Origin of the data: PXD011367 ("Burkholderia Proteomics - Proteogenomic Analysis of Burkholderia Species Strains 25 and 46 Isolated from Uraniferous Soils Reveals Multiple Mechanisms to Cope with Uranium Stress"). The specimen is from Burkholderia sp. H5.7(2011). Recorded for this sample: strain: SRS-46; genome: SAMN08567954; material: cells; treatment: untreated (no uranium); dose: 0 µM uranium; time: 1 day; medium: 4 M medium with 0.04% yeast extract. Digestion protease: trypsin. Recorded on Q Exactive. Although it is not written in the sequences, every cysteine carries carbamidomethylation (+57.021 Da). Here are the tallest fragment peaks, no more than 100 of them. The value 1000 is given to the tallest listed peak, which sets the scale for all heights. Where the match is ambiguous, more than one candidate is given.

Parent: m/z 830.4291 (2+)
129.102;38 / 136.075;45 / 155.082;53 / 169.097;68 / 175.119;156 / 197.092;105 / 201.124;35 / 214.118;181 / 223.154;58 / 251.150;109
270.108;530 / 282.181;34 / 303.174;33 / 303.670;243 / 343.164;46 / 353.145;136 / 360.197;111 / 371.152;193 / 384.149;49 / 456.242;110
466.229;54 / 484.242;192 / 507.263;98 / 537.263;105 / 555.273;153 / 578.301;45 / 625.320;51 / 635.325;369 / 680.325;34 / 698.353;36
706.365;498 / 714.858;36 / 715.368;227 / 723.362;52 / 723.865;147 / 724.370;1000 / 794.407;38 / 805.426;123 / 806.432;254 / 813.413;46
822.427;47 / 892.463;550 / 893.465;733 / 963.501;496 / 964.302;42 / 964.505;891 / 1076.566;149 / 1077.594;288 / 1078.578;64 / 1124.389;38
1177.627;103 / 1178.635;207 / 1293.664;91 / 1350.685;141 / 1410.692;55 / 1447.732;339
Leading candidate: VNPGDTLAGIAGAYGQR
How sure: 0.99
Modified residues: none; Error: +3.6 ppm; Matched intensity: 34%; Bond coverage: 8 of 16; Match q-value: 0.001; Protein: LysM domain protein (VL15_31005, A0A0J5WIV9); Precursor neutral mass: 1658.844 Da; Residues whose order the peaks leave open: V1-N2, P3-D5, G9-Y14
Peak identities:
mz,ion
892.463,y9
270.108,internal-PGD
963.501,y10
715.368,y15-NH3²⁺
371.152,internal-PGDT
484.242,internal-PGDTL
214.118,b2
175.119,y1
555.273,internal-PGDTLA
1076.566,y11
723.865,y15²⁺
360.197,y3
197.092,b2-NH3
1177.627,y12
384.149,internal-NPGD
136.075,Y immonium
714.858,y15-H2O²⁺
680.325,b7-NH3
303.174,y2